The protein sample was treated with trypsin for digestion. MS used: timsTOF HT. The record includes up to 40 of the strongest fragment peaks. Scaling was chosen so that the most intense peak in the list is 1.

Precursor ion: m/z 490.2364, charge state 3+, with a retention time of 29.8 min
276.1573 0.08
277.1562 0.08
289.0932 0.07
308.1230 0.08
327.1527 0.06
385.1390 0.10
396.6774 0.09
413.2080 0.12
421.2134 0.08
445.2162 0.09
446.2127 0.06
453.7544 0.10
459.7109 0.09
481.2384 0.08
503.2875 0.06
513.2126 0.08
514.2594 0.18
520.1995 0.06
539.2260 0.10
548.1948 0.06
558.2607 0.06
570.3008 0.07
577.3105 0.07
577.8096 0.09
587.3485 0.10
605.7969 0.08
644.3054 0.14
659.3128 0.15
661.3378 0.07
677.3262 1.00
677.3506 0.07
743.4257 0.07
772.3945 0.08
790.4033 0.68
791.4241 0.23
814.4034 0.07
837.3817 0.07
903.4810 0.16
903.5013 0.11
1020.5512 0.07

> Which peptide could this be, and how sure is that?
EEGSYLLYTHEK
Reliability: almost certain

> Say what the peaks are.
276.1573 [y2 +EK], 413.2080 [y3 +H], 514.2594 [y4 +T], 677.3262 [y5 +Y], 790.4033 [y6 +L], 903.5013 [y7 +L], 605.7969 [y10²⁺ +GSY], 659.3128 [y5-H2O], 772.3945 [y6-H2O], 661.3378 [y11-H2O²⁺], 385.1390 [b4-H2O], 548.1948 [b5-H2O], 308.1230 [internal GSY]

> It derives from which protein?
MACPF domain-containing protein (D1632_02700, A0A3M7LDU7), residues 361 to 372.